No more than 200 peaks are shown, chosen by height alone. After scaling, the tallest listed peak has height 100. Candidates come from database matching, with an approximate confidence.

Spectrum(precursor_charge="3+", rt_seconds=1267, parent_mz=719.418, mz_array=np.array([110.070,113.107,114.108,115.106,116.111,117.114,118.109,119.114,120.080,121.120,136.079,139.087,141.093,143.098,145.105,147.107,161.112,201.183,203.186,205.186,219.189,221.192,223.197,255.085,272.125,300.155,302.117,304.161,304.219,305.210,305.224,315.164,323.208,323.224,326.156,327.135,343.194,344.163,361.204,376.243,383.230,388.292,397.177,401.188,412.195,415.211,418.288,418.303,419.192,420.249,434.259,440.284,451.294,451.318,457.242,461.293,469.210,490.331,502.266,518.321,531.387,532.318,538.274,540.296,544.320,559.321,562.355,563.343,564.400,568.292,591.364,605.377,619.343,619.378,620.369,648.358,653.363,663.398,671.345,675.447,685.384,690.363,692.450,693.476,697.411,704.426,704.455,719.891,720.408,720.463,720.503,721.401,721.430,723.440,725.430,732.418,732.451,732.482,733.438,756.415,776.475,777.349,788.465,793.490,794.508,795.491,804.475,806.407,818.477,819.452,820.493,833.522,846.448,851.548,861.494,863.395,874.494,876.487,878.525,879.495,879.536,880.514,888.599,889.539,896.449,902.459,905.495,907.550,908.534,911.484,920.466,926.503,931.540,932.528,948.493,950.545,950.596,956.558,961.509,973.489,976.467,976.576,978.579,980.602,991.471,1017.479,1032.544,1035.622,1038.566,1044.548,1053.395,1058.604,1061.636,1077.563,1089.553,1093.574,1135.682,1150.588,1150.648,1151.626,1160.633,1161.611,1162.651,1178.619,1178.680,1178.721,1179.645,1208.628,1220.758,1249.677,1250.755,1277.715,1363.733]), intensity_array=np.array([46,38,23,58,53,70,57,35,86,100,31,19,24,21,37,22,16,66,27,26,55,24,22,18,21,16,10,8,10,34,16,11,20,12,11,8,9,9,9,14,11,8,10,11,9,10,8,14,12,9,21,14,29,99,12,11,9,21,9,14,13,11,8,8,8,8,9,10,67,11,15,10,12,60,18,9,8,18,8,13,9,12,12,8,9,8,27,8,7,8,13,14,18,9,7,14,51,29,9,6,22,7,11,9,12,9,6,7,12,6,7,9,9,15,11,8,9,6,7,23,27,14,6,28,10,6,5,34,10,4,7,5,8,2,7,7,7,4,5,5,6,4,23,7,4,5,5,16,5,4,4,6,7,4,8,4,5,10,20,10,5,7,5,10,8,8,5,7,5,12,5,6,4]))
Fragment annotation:
113.107  reporter
114.108  reporter
115.106  reporter
116.111  reporter
117.114  reporter
118.109  reporter
119.114  reporter
121.120  reporter
272.125  internal VGD
300.155  internal GEL
305.210  whole tag
315.164  internal VNT
419.192  internal FVGD
451.318  y1
457.242  internal NTQL
490.331  b2
564.400  y2
619.378  b3
675.447  y3-NH3
692.450  y3
732.451  b4
776.475  y4-NH3
879.536  b5
889.539  y5-H2O
907.550  y5
950.596  a6
978.579  b6
1035.622  b7
1150.648  b8
1178.680  y8
1277.715  y9
1363.733  b10
Possible peptides: {"K[+304.2054]GELFVGDVNTQLK[+304.2054]": "98%"}
Modifications: an iTRAQ 8-plex tag on K1 and an iTRAQ 8-plex tag on K14
Calculated mass: 2155.2462 Da
Intensity explained: 38%
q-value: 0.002
Neutral mass: 2155.232 Da
Residues whose order the peaks leave open: K1-G2

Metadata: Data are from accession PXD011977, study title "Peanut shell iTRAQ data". Sample from Arachis hypogaea. Conditions of this sample: run type: fraction series; material: shell; extract: high-pH reversed-phase peptide fraction; itraq channels: mixed treatment conditions. Enzyme: trypsin. Which instrument? TripleTOF 5600.